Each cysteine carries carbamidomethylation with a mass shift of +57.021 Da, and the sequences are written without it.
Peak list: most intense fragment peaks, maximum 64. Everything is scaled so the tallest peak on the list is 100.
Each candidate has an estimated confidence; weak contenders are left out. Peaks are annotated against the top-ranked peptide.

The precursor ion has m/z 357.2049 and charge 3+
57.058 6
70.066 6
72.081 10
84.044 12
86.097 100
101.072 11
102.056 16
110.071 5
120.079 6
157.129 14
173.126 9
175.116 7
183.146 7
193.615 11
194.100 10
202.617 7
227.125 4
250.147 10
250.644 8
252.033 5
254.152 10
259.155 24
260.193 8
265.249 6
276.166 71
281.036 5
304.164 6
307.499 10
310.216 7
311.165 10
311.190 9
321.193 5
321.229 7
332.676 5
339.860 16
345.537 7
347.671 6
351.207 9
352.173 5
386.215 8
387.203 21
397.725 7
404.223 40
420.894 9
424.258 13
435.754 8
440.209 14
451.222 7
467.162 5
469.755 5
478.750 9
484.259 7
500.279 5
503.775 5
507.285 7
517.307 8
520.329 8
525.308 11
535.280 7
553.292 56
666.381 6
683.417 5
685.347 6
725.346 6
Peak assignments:
175.116 → y1+ +R
276.166 → y2+ +T
404.223 → y3+ +Q
202.617 → y3++
517.307 → y4+ +L
259.155 → y4++
310.216 → b3+ +IPV
424.258 → b5+ +GG
553.292 → b6+ +E
666.381 → b7+ +L
386.215 → y3-H2O+
387.203 → y3-NH3+
194.100 → y3-NH3++
500.279 → y4-NH3+
250.644 → y4-NH3++
469.755 → y9-H2O++
535.280 → b6-H2O+
183.146 → a2+
351.207 → precursor-H2O+++
440.209 → PVGGE internal
70.066 → Imm-P
72.081 → Imm-V
84.044 → Imm-E-H2O
86.097 → Imm-L/I
102.056 → Imm-E
Possible peptides:
#1 IPVGGELQTR (99%)
Modified residues: none; Precursor error: +0.1 ppm; Matched intensity: 62%; Cleavages seen: 6 of 9; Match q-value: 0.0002; Neutral mass: 1068.593 Da

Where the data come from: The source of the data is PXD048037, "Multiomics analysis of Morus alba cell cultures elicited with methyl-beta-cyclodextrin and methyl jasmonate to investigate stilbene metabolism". The sample material stems from Morus alba. Sample conditions: material: suspension culture cells; extract: total protein, phenol extraction, tryptic digest; time: 24 h. The enzyme used for digestion was trypsin. For these measurements the instrument was 6550 iFunnel Q-TOF LC/MS and fragmentation was done by CID.